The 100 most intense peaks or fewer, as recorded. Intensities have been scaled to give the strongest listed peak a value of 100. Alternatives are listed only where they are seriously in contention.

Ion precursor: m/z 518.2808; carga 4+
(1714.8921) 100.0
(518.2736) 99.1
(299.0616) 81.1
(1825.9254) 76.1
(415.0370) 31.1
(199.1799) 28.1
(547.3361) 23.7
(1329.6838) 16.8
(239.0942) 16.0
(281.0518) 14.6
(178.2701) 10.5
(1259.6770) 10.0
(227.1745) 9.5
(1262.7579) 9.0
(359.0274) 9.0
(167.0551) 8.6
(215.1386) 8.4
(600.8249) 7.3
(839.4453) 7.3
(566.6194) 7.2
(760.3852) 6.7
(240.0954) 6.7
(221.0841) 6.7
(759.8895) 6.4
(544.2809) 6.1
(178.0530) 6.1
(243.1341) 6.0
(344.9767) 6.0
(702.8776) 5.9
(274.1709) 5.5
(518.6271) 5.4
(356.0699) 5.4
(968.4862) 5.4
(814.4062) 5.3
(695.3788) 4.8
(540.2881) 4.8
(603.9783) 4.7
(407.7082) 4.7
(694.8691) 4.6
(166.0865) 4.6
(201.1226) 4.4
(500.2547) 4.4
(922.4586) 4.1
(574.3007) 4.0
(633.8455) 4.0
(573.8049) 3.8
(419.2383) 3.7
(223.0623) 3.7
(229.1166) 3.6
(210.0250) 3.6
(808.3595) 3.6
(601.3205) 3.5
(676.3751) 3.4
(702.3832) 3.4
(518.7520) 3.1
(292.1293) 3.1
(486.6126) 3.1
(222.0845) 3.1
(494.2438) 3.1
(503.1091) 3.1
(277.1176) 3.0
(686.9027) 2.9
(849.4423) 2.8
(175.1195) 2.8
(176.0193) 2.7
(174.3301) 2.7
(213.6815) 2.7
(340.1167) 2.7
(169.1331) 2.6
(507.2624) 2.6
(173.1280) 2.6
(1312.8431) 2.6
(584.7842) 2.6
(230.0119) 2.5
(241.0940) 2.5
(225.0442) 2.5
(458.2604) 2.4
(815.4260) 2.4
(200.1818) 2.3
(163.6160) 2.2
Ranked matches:
1. LLEPVDHGKIEYEPFRK | confident, 99%
Modifications: none
Molecular formula: C96H148N24O27
Calculated monoisotopic mass: 2069.0946 Da
Precursor error: -0.2 ppm
Intensity explained: 37%
Backbone bonds with an ion: 9 of 16
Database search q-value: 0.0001
Observed mass: 2069.094 Da
Residues the ladder does not order: P4-V5, G8-I10, P14-K17
Annotation:
a2	199.1799
a2 isotope	200.1818
LE-CO internal	215.1386
b2	227.1745
LE internal	243.1341
y4 2+	274.1709
y4	547.3361
y10 2+	633.8455
y5	676.3751
y11 2+	702.3832
y12 2+	759.8895
y12 2+ isotope	760.3852
y6	839.4453
y14-NH3 2+	849.4423
y15 2+	922.4586
y7	968.4862
y14	1714.8921
y15-H2O	1825.9254

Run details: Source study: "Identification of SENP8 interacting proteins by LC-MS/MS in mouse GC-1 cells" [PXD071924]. organism=Mus musculus. Anti-Flag immunoprecipitation from transfected GC-1 cell lysates, SDS-PAGE, in-gel reduction, alkylation and tryptic digestion, C18 StageTip cleanup; nanoLC (Easy-nLC 1200) on Orbitrap Fusion Lumos, data-dependent HCD, label-free quantification. Recorded for this sample: strain: GC-1 spermatogonial cell line; material: cell lysate; extract: anti-Flag immunoprecipitation, in-gel digest. Digested with trypsin. The mass spectrometer was Orbitrap Fusion Lumos. These are deconvoluted peaks, so an ion of higher charge, the precursor included, can appear at its 1+ m/z.